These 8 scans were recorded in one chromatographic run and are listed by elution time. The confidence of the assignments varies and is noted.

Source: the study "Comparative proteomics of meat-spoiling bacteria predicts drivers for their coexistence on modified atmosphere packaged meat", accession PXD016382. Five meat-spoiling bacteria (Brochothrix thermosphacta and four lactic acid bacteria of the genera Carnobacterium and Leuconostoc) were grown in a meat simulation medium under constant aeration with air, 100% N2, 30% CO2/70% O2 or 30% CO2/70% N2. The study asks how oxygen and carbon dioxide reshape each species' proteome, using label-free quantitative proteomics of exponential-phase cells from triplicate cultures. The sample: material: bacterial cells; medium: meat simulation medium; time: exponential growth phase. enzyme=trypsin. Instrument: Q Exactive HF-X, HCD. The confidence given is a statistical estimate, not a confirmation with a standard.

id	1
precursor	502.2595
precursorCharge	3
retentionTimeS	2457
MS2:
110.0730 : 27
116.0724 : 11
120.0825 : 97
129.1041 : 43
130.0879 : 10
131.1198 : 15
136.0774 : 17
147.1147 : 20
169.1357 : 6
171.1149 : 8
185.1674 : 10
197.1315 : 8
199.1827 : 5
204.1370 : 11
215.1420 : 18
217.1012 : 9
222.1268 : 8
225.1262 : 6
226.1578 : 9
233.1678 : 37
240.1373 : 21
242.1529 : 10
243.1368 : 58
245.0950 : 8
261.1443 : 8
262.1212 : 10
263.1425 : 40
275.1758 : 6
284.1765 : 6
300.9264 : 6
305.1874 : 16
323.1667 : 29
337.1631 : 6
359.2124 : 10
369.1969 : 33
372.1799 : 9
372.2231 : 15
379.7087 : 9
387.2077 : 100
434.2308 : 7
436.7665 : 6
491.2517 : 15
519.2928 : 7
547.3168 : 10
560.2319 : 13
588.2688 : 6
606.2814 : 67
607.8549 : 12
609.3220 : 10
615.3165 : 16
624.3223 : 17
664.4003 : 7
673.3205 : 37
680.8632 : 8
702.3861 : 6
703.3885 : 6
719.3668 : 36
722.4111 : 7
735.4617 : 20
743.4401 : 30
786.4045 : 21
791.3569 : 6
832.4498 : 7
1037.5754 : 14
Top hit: FGHM(ox)ALIIN(deam)GETGK
How sure: 0.98
Alternative assignments: nothing close
Formula: C66H105N17O21S; Bonds covered: 9 of 13
Identified fragments: 110.07 (Imm-H), 120.08 (Imm-F), 129.10 (y1-H2O), 130.09 (y1-NH3), 147.11 (y1), 204.14 (y2), 305.19 (y3), 337.16 (b6 2+), 434.23 (y4), 491.25 (y5), 560.23 (b5), 588.27 (y6-H2O), 606.28 (y6), 609.32 (b6-CH4SO), 673.32 (b6), 719.37 (y7), 722.41 (b7-CH4SO), 786.40 (b7), 832.45 (y8)

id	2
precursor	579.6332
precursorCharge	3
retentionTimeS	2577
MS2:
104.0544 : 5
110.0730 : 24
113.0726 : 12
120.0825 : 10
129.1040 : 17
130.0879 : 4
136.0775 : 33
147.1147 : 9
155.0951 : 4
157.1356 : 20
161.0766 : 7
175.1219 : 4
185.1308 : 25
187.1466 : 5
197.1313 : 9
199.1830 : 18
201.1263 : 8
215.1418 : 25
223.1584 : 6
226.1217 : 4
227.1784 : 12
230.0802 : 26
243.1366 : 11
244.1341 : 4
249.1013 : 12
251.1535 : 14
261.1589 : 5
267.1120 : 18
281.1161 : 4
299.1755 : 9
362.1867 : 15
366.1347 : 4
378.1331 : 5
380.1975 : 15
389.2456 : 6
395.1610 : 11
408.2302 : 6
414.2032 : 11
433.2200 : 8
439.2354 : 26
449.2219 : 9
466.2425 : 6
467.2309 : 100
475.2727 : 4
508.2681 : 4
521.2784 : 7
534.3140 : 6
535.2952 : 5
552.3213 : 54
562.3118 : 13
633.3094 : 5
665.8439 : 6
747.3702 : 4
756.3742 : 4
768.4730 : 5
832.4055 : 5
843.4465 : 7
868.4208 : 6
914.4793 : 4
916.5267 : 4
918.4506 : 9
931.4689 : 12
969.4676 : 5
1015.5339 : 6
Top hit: EIYSDITAGYYANKK at M+1
How sure: 0.90
Alternative assignments: nothing close
Formula: C79H118N18O26; Bonds covered: 6 of 14
Identified fragments: 129.10 (y1-H2O), 130.09 (y1-NH3), 136.08 (Imm-Y), 147.11 (y1), 215.14 (a2), 243.14 (b2), 508.27 (y9 2+), 665.84 (y12 2+), 747.37 (y13 2+), 843.45 (y7), 914.48 (y8), 1015.53 (y9)

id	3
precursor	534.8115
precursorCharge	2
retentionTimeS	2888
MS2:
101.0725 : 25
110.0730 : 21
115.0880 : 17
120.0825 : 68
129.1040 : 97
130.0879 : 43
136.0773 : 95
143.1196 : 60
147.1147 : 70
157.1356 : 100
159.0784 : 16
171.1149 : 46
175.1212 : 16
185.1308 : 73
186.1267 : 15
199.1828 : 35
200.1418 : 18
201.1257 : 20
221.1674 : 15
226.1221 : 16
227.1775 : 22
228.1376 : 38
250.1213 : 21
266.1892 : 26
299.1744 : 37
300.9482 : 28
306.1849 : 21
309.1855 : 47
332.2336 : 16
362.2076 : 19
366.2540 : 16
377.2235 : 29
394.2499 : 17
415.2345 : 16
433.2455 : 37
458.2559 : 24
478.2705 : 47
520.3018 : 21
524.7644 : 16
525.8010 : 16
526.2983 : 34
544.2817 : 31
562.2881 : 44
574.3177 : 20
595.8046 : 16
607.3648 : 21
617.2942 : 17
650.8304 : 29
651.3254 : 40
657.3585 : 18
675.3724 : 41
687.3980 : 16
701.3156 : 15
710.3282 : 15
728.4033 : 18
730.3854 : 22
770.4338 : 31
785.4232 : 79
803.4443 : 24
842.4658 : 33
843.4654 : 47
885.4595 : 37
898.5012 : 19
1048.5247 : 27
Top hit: no reliable match

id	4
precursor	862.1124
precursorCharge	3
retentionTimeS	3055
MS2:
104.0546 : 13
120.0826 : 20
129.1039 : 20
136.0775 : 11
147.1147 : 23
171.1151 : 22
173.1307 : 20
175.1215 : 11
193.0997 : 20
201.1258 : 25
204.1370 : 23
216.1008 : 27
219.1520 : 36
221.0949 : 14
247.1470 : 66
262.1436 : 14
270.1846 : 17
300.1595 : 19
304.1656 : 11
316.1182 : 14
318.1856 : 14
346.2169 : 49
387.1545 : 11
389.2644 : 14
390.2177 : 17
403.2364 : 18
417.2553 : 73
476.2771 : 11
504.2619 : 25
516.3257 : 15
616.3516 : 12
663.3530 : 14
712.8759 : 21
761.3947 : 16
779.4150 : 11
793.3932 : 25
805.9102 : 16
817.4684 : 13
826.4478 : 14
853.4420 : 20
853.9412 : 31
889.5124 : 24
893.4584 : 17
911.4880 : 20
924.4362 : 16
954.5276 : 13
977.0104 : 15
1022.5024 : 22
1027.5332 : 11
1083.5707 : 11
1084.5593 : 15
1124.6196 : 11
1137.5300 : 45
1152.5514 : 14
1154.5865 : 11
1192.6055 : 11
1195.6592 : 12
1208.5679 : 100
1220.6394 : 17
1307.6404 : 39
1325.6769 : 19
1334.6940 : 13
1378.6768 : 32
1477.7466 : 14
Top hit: VTSQNTMVDVQNAAANLHNVTIDK at M+1
How sure: 0.85
Alternative assignments: nothing close
Formula: C107H179N33O39S; Bonds covered: 11 of 23; Taxon: Leuconostoc gelidum
Identified fragments: 104.05 (Imm-M), 129.10 (y1-H2O), 147.11 (y1), 173.13 (a2), 201.13 (b2), 262.14 (y2), 476.28 (y4), 826.45 (y7), 853.44 (y16-NH3 2+), 853.94 (y16-NH3 2+ iso1), 911.49 (y17 2+), 977.01 (y18 2+), 1027.53 (y19 2+), 1084.56 (y20 2+), 1124.62 (y10), 1195.66 (y11)

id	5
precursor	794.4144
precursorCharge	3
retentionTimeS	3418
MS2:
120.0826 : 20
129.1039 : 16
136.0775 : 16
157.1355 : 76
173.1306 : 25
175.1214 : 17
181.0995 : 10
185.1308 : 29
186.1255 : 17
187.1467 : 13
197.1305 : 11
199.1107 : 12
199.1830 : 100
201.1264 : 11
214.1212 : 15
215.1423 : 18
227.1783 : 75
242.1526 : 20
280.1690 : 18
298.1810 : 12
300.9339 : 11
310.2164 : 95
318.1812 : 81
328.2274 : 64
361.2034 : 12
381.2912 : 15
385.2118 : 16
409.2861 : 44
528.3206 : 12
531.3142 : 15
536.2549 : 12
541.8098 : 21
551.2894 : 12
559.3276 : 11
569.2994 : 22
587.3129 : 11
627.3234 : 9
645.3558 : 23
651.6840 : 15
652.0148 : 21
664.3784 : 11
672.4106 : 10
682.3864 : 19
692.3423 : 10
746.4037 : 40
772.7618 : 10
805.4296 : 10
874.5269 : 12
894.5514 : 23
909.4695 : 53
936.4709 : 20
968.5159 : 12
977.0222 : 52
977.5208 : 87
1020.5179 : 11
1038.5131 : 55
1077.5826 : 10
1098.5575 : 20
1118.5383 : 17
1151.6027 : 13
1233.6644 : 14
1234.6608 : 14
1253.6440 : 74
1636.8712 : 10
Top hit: AIGMNDLKN(deam)GLTIEYTNGLWR at M+1
How sure: 0.70
Alternative assignments: AIGMN(deam)DLKNGLTIEYTNGLWR at M+1 (0.15)
Identified fragments (best match): 136.08 (Imm-Y), 157.14 (a2), 175.12 (y1), 185.13 (b2), 242.15 (b3), 310.22 (LTI-H2O internal), 328.23 (LTI internal), 361.20 (y2), 531.31 (y4), 645.36 (y5), 746.40 (y6), 909.47 (y7), 1038.51 (y8), 1098.56 (y19 2+), 1151.60 (y9)

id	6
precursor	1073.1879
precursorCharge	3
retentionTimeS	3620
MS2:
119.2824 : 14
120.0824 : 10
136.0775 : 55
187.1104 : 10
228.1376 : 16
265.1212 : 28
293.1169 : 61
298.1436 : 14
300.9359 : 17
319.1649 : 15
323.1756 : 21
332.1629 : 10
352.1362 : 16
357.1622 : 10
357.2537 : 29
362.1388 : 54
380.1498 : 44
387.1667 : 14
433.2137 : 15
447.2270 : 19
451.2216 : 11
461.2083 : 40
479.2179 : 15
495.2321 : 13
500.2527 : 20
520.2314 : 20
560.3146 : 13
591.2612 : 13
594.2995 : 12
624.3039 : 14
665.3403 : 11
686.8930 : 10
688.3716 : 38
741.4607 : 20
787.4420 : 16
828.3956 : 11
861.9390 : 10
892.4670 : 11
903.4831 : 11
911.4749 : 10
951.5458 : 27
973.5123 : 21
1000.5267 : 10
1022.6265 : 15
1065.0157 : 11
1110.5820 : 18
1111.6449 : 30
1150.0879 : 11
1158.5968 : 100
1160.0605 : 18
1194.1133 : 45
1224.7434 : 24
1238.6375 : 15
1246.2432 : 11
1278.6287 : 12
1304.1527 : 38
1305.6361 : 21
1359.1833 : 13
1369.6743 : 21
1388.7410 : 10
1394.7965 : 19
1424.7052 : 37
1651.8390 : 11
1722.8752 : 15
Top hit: YESVMGYAPSFYVANIGEGAHWVGAIQGDK at M+1
How sure: 0.99
Alternative assignments: nothing close
Formula: C147H210N36O44S; Bonds covered: 18 of 29; Taxon: Leuconostoc gelidum
Identified fragments: 120.08 (Imm-F), 136.08 (Imm-Y), 187.11 (SV internal), 228.14 (NI internal), 265.12 (a2), 293.12 (b2), 319.16 (y3), 332.16 (YAP internal), 352.14 (MGY internal), 362.14 (b3-H2O), 380.15 (b3), 447.23 (y4), 451.22 (a4), 461.21 (b4-H2O), 479.22 (b4), 495.23 (PSFY internal), 560.31 (y5), 594.30 (PSFYV internal), 665.34 (PSFYVA internal), 688.37 (y7), 787.44 (y8), 861.94 (y17 2+), 911.47 (y18 2+), 973.51 (y9), 1110.58 (y10), 1150.09 (y22-NH3 2+), 1158.60 (y22 2+), 1194.11 (y23 2+), 1238.64 (y12), 1304.15 (y25 2+), 1369.67 (y26 2+), 1424.71 (y14), 1651.84 (y16), 1722.88 (y17)

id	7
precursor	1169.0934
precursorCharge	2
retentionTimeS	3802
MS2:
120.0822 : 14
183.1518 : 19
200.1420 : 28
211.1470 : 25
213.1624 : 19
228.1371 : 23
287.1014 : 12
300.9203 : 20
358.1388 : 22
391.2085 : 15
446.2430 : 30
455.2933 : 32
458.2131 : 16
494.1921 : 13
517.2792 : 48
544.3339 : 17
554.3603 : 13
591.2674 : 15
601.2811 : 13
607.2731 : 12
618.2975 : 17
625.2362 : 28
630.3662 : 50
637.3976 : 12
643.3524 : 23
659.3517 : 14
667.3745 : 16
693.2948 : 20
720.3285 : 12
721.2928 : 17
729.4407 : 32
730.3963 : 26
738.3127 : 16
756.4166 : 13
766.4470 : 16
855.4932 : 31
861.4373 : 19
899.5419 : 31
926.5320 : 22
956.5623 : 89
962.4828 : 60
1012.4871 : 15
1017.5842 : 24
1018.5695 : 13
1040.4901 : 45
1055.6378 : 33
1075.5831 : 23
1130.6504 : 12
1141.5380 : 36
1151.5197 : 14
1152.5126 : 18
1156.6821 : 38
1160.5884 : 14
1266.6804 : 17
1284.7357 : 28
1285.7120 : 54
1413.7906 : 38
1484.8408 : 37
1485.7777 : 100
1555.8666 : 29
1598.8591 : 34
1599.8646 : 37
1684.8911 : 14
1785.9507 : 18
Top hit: MSENYILPIDGNWTVEDIVK at M+1
How sure: 0.55
Alternative assignments: nothing close
Identified fragments: 625.24 (b5), 721.29 (b6-NH3), 738.31 (b6), 1160.59 (y10), 1485.78 (y13), 1598.86 (y14), 1599.86 (y14 iso1)

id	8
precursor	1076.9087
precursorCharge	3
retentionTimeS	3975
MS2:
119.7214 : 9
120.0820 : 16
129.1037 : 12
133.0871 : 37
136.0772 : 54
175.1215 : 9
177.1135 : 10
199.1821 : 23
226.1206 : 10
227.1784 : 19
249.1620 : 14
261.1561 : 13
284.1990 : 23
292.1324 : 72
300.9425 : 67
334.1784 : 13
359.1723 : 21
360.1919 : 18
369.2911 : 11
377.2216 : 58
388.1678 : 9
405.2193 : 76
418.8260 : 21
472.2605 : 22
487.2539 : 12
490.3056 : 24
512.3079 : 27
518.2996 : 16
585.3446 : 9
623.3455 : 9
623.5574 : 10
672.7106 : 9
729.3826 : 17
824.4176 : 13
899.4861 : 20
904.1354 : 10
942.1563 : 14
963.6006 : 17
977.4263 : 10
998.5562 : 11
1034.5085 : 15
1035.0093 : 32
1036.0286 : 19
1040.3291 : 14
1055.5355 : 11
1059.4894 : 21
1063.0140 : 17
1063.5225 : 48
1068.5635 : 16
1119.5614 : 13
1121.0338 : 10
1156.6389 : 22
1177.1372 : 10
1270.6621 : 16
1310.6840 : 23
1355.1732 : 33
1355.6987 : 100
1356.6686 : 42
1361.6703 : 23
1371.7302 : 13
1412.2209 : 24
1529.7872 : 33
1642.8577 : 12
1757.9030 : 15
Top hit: AGYILPFNLIGPPISHSDFYTVEFSTVNK at M+2
How sure: 0.50
Alternative assignments: AGYILPFN(deam)LIGPPISHSDFYTVEFSTVNK at M+1 (0.40)
Identified fragments (best match): 120.08 (Imm-F), 129.10 (y1-H2O), 136.08 (Imm-Y), 261.16 (y2), 284.20 (LIG internal), 292.13 (b3), 334.18 (GYI internal), 359.17 (PFN internal), 377.22 (a4), 405.22 (b4), 472.26 (LPFN internal), 490.31 (a5), 518.30 (b5), 585.34 (PFNLI internal), 824.42 (y7), 1034.51 (y18 2+), 1035.01 (y18 2+ iso1), 1063.01 (y19 2+), 1063.52 (y19 2+ iso1), 1119.56 (y20 2+), 1355.17 (y24 2+)